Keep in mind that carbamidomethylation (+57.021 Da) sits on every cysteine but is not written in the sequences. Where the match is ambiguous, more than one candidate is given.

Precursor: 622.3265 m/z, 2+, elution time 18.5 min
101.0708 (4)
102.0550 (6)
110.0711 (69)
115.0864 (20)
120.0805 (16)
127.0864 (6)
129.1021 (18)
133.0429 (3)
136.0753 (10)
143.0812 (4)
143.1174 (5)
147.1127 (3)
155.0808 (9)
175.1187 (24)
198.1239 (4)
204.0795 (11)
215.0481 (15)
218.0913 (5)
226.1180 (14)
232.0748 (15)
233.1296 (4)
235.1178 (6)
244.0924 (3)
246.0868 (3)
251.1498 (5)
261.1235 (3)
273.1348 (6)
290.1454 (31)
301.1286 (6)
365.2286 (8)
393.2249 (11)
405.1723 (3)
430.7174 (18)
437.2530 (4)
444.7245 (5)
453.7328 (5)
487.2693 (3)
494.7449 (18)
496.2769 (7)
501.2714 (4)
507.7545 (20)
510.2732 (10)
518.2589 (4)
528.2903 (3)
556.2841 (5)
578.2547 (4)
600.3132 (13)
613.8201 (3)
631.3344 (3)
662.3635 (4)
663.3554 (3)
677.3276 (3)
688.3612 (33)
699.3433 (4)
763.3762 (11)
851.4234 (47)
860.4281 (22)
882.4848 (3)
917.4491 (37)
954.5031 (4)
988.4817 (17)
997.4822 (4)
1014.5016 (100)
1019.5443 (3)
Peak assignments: immonium H at 110.0711; a2 at 115.0864; immonium Y at 136.0753; b2 at 143.0812; y1 at 175.1187; y2 at 290.1454; a4 at 365.2286; b4 at 393.2249; y3 at 405.1723; y8^2+ at 494.7449; y4 at 518.2589; a5 at 528.2903; b5 at 556.2841; y5 at 631.3344; y6 at 688.3612; y7 at 851.4234; b9 at 954.5031; y8 at 988.4817
Top candidate: AAIHYGILDDR
Estimated confidence: very strong, 99%
Modified residues: none | Bonds covered: 9 of 10 | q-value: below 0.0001 | Precursor neutral mass: 1242.638 Da | Order not shown by the fragments: none
Further peaks fit a co-eluting peptide: ACPGPYYVYR (2+, m/z 623.29): b2 at 232.0748; y3 at 437.2530; y4 at 600.3132; y5 at 763.3762; y6 at 860.4281; y7 at 917.4491; y8 at 1014.5016

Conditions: Enzyme used for proteolysis: trypsin. Source instrument: Orbitrap Exploris 480.